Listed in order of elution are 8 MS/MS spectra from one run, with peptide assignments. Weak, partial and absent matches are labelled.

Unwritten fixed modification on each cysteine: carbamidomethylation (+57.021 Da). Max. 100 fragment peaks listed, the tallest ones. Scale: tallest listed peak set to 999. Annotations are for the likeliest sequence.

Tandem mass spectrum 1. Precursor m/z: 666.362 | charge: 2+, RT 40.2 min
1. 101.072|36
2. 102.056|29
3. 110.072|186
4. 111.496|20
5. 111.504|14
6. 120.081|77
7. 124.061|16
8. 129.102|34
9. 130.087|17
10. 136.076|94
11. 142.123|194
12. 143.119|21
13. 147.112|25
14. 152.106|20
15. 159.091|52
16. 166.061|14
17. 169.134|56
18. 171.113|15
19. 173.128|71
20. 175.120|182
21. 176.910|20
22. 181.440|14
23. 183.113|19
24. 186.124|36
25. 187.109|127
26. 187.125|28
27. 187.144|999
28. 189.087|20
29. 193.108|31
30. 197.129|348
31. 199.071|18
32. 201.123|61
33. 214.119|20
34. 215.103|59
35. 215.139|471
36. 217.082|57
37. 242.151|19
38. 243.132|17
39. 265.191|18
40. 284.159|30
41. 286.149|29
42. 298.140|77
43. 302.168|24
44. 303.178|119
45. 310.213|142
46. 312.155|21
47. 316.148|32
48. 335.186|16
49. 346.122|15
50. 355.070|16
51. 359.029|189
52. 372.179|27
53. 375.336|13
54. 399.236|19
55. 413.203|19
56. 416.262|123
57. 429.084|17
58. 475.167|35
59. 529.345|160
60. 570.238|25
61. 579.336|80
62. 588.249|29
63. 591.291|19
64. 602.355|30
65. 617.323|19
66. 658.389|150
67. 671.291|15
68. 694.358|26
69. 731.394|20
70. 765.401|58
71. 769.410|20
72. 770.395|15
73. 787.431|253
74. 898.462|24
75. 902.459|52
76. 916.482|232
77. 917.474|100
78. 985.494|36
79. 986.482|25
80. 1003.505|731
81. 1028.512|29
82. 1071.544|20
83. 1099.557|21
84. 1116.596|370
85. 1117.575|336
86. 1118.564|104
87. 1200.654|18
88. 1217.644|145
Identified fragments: 175.120 y1; 303.178 y2; 416.262 y3; 529.345 y4; 658.389 y5; 787.431 y6; 916.482 y7; 1003.505 y8; 1116.596 y9; 1217.644 y10; 215.139 b2; 286.149 y2-NH3; 399.236 y3-NH3; 898.462 y7-H2O; 985.494 y8-H2O; 986.482 y8-NH3; 1099.557 y9-NH3; 197.129 b2-H2O; 310.213 b3-H2O; 187.144 a2; 173.128 internal-LS-CO; 183.113 internal-LS-H2O; 189.087 internal-SE-CO; 199.071 internal-SE-H2O; 201.123 internal-LS; 217.082 internal-SE; 242.151 internal-IQ; 346.122 internal-SEE; 372.179 internal-EEL; 475.167 internal-SEEE; 101.072 Imm-Q; 102.056 Imm-E
First choice: ITLSEEELIQR selected as M+1
Certainty: 99%
Organism: Sordaria macrospora

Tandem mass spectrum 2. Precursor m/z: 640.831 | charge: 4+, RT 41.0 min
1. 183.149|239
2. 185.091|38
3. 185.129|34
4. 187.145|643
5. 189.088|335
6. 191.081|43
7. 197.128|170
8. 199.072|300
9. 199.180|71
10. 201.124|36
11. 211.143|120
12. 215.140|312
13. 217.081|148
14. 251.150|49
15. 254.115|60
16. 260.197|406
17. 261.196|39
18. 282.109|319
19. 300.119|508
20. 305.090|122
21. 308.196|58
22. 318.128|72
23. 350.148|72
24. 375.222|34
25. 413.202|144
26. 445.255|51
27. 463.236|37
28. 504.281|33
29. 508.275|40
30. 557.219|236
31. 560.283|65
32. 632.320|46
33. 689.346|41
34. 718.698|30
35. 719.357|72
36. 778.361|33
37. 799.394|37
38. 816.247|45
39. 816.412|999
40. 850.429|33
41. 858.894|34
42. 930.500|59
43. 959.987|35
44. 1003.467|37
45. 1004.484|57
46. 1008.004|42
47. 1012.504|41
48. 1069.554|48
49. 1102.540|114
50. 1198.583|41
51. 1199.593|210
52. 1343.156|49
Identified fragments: 260.197 y2; 375.222 y3; 632.320 y5; 719.357 y6; 816.412 y7; 1069.554 y10; 1198.583 y11; 1008.004 y18(2+); 217.081 b2; 318.128 b3; 799.394 y7-NH3; 199.072 b2-H2O; 300.119 b3-H2O; 413.202 b4-H2O; 189.088 a2; 183.149 internal-LP-CO; 185.091 internal-PS; 187.145 internal-TI-CO; 197.128 internal-PV; 211.143 internal-LP; 215.140 internal-TI; 251.150 internal-LH; 308.196 internal-LPP; 445.255 internal-PPLH; 557.219 internal-PSEQD; 560.283 internal-PPLHD; 1199.593 y11 iso1
First choice: DTTILPPLHDEKEGPVPSEQDLK selected as M+2
Certainty: 90%
Organism: Sordaria macrospora

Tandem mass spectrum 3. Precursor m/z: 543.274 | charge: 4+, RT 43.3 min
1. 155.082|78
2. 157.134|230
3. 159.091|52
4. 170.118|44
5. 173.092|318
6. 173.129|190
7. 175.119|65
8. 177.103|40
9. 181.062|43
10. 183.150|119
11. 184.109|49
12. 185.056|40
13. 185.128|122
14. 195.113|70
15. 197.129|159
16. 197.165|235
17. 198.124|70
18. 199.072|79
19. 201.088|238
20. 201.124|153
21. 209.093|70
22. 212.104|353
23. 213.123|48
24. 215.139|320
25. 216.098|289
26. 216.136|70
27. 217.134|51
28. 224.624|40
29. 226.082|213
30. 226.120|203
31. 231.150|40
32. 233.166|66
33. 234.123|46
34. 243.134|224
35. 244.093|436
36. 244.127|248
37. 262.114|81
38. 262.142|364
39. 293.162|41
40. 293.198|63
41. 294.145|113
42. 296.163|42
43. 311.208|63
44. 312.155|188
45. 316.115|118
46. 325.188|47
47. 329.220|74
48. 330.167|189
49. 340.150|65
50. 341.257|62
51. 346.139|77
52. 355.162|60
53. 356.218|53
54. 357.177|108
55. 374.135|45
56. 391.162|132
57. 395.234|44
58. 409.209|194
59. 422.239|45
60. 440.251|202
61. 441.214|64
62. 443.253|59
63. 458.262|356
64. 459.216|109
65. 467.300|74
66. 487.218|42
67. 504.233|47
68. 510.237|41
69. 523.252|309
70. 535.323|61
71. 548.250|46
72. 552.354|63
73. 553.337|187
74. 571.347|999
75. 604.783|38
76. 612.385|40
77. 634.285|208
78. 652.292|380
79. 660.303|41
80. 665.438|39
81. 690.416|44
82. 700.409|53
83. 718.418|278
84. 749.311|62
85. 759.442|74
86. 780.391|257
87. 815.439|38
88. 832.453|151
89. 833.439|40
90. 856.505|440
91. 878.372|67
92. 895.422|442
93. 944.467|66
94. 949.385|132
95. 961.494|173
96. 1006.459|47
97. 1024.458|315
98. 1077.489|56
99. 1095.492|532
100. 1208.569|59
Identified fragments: 262.142 y2; 409.209 y3; 523.252 y4; 652.292 y5; 780.391 y6; 895.422 y7; 1024.458 y8; 1095.492 y9; 548.250 y9(2+); 1208.569 y10; 604.783 y10(2+); 216.136 b2; 329.220 b3; 458.262 b4; 571.347 b5; 718.418 b6; 832.453 b7; 961.494 b8; 244.127 y2-H2O; 634.285 y5-H2O; 878.372 y7-NH3; 1006.459 y8-H2O; 1077.489 y9-H2O; 660.303 y11-H2O(2+); 198.124 b2-H2O; 311.208 b3-H2O; 440.251 b4-H2O; 553.337 b5-H2O; 700.409 b6-H2O; 815.439 b7-NH3; 944.467 b8-NH3; 690.416 a6; 157.134 internal-IA-CO; 173.092 internal-AE-CO; 173.129 internal-SL-CO; 185.128 internal-IA; 201.088 internal-AE; 201.124 internal-SL; 215.139 internal-LE-CO; 216.098 internal-NE-CO; 226.082 internal-NE-H2O; 243.134 internal-LE; 244.093 internal-NE; 312.155 internal-SLE-H2O; 316.115 internal-AED; 330.167 internal-SLE; 356.218 internal-LEL; 357.177 internal-NEI; 391.162 internal-FNE; 443.253 internal-SLEL; 487.218 internal-DKEN
First choice: KSLELFNEIAEDKENFDK selected as M+1
Certainty: 99%
Organism: Sordaria macrospora

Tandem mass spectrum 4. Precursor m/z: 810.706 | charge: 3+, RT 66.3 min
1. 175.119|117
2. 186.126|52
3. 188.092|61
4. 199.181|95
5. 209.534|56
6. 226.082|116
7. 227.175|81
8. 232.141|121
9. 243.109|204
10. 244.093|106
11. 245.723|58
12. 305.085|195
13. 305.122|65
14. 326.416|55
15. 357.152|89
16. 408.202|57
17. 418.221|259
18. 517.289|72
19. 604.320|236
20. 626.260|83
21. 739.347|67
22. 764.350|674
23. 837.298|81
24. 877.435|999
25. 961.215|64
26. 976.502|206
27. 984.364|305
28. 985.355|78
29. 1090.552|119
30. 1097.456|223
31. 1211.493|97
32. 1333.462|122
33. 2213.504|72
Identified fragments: 175.119 y1; 232.141 y2; 418.221 y3; 517.289 y4; 604.320 y5; 764.350 y6; 877.435 y7; 976.502 y8; 1090.552 y9; 244.093 b2; 837.298 b7; 984.364 b8; 1097.456 b9; 1211.493 b10; 226.082 b2-H2O; 243.109 internal-NQ; 357.152 internal-NQN; 626.260 internal-PHDEF
First choice: DQDPHDEFINQNVLCSVWGR selected as M+1
Certainty: 98%
Organism: Sordaria macrospora

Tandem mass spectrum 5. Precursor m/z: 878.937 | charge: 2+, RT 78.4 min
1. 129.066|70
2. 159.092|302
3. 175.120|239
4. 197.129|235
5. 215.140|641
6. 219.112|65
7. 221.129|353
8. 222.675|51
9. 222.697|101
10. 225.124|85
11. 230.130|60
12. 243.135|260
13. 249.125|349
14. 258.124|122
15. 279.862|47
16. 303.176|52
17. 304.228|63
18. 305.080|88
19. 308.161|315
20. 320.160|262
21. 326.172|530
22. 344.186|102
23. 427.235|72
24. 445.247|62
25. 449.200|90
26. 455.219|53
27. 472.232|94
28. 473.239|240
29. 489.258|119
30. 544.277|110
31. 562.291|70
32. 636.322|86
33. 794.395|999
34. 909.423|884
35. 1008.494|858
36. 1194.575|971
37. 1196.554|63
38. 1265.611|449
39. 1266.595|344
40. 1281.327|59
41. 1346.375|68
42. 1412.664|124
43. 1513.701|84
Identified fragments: 175.120 y1; 303.176 y2; 489.258 y3; 636.322 y4; 794.395 y6; 909.423 y7; 455.219 y7(2+); 1008.494 y8; 1194.575 y9; 1265.611 y10; 1412.664 y11; 1513.701 y12; 243.135 b2; 344.186 b3; 562.291 b5; 472.232 y3-NH3; 225.124 b2-H2O; 326.172 b3-H2O; 473.239 b4-H2O; 544.277 b5-H2O; 215.140 a2; 219.112 internal-FA; 221.129 internal-TF-CO; 230.130 internal-AW-CO; 249.125 internal-TF; 258.124 internal-AW; 320.160 internal-TFA; 159.092 Imm-W
First choice: EITFAWVDGTFWQR selected as M+1
Certainty: 99%
Organism: Sordaria macrospora

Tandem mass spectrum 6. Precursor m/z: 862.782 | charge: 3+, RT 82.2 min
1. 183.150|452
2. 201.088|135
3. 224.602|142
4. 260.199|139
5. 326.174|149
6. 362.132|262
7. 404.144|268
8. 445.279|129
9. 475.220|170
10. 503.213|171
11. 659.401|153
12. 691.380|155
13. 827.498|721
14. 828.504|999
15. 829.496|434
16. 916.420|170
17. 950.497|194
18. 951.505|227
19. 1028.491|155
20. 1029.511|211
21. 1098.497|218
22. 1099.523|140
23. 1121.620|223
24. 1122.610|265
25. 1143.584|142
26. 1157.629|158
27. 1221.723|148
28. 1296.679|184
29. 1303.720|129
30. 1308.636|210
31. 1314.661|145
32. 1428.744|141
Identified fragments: 260.199 y2; 691.380 y6; 1098.497 y9; 1308.636 y11; 950.497 b8; 1099.523 b19(2+); 951.505 b8 iso1
First choice: EKGFEVLFLVDPIDEYAMTQLK selected as M+1
Certainty: 75%
Runners-up: none of these - 25%

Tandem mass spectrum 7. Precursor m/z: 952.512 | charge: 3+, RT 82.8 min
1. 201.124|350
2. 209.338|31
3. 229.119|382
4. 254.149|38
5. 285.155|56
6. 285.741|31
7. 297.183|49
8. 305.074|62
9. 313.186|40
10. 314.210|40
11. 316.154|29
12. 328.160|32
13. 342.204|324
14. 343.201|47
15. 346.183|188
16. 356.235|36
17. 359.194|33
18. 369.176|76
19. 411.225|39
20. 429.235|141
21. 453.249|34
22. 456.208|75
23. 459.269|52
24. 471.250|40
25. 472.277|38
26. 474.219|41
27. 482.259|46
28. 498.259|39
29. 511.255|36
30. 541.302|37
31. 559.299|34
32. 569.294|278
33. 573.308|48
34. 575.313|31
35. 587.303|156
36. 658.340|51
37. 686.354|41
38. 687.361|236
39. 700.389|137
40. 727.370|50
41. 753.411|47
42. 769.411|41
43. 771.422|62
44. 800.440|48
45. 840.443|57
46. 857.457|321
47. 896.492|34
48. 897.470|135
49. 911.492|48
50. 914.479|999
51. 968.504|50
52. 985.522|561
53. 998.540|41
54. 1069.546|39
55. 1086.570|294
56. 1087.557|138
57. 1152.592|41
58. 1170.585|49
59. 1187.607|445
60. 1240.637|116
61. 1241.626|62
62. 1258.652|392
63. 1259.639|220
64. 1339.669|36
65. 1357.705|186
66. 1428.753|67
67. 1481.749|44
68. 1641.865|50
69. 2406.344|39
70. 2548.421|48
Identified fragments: 346.183 y3; 459.269 y4; 573.308 y5; 687.361 y6; 800.440 y7; 857.457 y8; 914.479 y9; 985.522 y10; 1086.570 y11; 1187.607 y12; 1258.652 y13; 1357.705 y14; 1428.753 y15; 1641.865 y18; 229.119 b2; 342.204 b3; 429.235 b4; 587.303 b6; 700.389 b7; 771.422 b8; 840.443 y8-NH3; 968.504 y10-NH3; 1069.546 y11-NH3; 1170.585 y12-NH3; 1240.637 y13-H2O; 1241.626 y13-NH3; 411.225 b4-H2O; 498.259 b5-H2O; 569.294 b6-H2O; 753.411 b8-H2O; 201.124 a2; 314.210 a3; 285.155 internal-GLN; 313.186 internal-LAQ; 328.160 internal-AQQ; 359.194 internal-ISSA
First choice: DLISSALAQQSVAAAAVATTAGGLNNLGNR selected as M+1
Certainty: 75%
Runners-up: DLISSALAQQ(deam)SVAAAAVATTAGGLNNLGNR - 15%; DLISSALAQ(deam)QSVAAAAVATTAGGLNNLGNR - 10%
Organism: Sordaria macrospora

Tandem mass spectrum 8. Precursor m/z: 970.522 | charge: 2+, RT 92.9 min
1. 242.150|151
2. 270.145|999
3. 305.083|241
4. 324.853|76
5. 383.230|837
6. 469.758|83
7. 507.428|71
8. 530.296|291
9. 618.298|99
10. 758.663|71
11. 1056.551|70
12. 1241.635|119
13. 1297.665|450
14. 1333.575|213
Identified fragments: 618.298 y6; 1056.551 y10; 1297.665 y13; 270.145 b3; 383.230 b4; 530.296 b5; 242.150 a3
First choice: (fo)-AGLIFIGPSPEVIDALGDK
Certainty: 40%
Runners-up: none of these - 60%

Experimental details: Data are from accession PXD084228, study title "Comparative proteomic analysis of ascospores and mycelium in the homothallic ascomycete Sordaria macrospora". The sample analysed here came from Sordaria macrospora. Experimental condition: genotype: wild type; medium: SWG medium. Digestion enzyme: trypsin. For these measurements the instrument was Q Exactive HF and fragmentation was done by HCD.